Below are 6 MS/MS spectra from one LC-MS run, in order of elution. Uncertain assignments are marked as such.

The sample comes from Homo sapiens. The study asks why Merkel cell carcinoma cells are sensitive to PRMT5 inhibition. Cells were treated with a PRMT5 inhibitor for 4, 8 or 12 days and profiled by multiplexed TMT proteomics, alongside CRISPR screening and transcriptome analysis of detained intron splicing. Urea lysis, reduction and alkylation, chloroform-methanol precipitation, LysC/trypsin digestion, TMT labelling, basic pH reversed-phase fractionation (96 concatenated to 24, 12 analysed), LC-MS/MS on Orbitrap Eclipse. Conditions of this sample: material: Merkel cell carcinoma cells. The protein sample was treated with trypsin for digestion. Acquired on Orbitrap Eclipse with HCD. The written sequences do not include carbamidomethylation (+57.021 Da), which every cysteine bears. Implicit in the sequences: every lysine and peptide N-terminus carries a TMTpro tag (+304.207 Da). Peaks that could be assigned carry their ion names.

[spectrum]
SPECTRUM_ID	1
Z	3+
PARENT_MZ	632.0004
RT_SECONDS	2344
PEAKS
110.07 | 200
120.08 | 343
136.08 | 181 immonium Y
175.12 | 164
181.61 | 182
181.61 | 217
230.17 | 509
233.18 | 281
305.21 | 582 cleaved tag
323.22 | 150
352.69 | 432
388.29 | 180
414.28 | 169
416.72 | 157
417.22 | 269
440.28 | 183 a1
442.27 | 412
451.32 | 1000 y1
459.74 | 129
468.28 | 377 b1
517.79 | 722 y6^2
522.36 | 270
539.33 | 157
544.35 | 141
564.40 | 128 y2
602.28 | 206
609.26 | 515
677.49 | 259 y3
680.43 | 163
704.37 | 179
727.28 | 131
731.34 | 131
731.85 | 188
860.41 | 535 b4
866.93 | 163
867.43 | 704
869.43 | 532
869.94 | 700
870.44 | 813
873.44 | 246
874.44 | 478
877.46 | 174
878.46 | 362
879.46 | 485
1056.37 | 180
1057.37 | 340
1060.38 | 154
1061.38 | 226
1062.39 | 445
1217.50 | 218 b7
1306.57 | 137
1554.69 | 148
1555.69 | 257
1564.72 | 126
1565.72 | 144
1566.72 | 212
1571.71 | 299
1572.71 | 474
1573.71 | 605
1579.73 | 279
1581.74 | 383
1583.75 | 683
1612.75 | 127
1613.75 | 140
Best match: YYNDYGDIIK with a sodium ion in place of a proton (+21.982 Da); the site is not settled (90%)

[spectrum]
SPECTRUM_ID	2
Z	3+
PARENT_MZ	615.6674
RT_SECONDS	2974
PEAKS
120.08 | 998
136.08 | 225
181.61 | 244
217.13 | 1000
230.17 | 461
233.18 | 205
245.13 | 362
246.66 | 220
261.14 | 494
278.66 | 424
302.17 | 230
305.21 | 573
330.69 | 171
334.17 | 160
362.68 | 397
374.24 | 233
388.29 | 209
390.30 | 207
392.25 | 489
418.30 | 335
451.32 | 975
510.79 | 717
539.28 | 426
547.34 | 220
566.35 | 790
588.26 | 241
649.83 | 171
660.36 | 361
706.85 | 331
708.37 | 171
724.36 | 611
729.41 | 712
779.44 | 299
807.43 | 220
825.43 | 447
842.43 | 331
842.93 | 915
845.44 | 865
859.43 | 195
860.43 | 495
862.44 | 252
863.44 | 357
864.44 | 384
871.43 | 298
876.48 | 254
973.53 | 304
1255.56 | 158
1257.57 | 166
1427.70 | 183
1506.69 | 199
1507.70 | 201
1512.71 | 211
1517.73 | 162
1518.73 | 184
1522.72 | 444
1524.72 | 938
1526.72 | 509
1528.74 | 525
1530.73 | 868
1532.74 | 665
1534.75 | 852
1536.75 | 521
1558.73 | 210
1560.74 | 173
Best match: none found

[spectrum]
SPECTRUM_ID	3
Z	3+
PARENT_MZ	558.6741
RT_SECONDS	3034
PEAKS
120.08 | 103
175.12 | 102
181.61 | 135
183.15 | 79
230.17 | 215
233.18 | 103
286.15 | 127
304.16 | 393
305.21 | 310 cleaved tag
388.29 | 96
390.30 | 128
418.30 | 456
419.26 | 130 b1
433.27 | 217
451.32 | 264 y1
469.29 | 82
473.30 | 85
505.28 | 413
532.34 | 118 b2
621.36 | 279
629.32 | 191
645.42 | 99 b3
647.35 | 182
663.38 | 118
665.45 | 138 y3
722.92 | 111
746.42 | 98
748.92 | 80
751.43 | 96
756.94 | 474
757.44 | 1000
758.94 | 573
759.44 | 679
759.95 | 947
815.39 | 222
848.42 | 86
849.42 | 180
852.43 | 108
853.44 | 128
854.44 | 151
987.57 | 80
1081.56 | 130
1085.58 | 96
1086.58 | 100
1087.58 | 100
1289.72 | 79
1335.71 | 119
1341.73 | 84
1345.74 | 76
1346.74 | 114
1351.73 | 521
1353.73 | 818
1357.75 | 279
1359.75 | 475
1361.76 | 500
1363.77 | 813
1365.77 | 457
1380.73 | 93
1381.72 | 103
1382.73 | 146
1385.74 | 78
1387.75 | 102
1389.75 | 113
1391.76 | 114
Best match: NLLQVDLTK and a sodium ion in place of a proton (+21.982 Da), position not fixed by the fragments (35%) / anything else (65%)

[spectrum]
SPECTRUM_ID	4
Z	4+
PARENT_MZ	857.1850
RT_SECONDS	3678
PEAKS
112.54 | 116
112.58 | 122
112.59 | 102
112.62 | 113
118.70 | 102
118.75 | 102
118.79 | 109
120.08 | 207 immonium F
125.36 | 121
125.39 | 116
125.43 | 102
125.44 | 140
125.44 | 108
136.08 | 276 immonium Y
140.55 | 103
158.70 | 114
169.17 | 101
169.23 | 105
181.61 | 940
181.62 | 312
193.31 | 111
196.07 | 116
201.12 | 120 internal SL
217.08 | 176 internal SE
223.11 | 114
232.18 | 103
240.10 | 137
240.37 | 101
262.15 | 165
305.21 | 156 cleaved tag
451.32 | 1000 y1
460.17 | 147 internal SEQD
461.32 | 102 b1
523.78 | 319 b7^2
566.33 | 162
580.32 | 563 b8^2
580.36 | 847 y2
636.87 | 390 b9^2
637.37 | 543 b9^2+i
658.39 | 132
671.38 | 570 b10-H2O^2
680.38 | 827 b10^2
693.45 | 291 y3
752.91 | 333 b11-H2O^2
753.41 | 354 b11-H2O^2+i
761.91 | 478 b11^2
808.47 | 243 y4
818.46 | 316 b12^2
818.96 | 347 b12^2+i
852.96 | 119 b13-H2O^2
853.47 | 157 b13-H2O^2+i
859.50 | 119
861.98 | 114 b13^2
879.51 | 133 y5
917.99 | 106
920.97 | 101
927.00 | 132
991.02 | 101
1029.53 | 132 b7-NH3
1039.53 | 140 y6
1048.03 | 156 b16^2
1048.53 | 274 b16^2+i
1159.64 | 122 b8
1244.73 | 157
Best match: RPSEGQSLISYLSEQDFGSCADLEK at M+1 (95%)
Formula: C135[13C]14H236N34[15N]4O51S; Cleavages seen: 15 of 24

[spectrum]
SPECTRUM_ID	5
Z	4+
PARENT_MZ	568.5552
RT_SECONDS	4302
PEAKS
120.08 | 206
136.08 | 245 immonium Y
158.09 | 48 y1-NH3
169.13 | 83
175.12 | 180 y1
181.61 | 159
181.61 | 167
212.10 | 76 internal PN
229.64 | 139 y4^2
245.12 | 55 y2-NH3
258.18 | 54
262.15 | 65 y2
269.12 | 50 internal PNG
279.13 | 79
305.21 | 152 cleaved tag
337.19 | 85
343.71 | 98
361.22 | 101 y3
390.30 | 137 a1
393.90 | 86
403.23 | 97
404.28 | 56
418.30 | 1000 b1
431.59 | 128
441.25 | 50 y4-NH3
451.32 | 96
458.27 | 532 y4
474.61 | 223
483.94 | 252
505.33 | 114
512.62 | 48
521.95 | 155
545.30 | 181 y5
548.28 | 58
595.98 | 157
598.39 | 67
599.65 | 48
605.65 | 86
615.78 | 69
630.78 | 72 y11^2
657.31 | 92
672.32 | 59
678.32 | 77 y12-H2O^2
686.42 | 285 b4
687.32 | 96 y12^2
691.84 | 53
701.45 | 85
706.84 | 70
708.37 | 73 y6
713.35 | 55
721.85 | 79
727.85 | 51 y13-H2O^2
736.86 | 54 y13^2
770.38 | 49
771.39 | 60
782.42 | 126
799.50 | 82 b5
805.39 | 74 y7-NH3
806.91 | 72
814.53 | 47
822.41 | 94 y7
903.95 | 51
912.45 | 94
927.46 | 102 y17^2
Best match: LPNGLVIASLENYSPVSR + a calcium ion in place of two protons (+37.947 Da) (site open) (90%)

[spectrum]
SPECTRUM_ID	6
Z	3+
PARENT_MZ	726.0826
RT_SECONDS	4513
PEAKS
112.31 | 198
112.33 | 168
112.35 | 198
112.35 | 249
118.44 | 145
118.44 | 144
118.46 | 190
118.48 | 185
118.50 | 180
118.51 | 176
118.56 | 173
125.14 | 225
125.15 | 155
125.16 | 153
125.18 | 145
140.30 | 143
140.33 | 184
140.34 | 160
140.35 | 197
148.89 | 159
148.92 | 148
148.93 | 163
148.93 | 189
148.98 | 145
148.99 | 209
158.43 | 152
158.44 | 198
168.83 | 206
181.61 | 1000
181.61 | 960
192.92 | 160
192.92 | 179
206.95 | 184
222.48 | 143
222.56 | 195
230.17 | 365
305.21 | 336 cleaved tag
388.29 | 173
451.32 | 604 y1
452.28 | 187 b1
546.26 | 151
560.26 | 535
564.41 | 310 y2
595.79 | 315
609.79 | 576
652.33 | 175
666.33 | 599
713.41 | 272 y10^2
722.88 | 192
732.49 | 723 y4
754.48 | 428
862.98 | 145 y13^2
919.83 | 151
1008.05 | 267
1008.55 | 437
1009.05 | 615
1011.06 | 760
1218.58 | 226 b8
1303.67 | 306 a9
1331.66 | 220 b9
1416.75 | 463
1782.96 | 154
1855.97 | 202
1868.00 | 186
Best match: FGLEGCEVLIPALK plus a sodium ion in place of a proton (+21.982 Da), site not determined (90%)